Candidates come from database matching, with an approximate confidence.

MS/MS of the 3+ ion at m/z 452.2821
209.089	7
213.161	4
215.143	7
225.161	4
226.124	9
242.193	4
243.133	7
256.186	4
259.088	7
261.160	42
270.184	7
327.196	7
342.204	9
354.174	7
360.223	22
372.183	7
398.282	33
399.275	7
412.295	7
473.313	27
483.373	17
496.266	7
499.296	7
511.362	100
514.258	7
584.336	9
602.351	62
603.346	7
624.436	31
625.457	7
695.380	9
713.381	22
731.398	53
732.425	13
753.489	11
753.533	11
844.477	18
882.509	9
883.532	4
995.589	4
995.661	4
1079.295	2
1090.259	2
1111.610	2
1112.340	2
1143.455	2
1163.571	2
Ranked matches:
  KGIVLLEELVNK | 99%
Theoretical neutral mass: 1353.8232 Da; Matched intensity: 71%; Backbone bonds with an ion: 7 of 11; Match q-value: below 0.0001; Measured neutral mass: 1353.824 Da; Order taken from the database: K1-V4, N11-K12
Annotated peaks: y2 at 261.160, y3 at 360.223, y4 at 473.313, y5 at 602.351, y6 at 731.398, y7 at 844.477, b4 at 398.282, b5 at 511.362, b5²⁺ at 256.186, b6 at 624.436, b7 at 753.489, y5-H2O at 584.336, y6-H2O at 713.381, int(IV) at 213.161, int(LE) at 243.133, int(GIV) at 270.184, int(ELV) at 342.204

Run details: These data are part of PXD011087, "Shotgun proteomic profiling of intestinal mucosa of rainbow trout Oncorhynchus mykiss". Origin (species): Oncorhynchus mykiss. Sample details: material: posterior intestinal mucosa; treatment: Yersinia ruckeri biotype 1 (CSF007-82) bath exposure; time: 3 days post exposure; extract: FASP tryptic digest. Proteolytic enzyme: trypsin. Data were collected on TripleTOF 5600.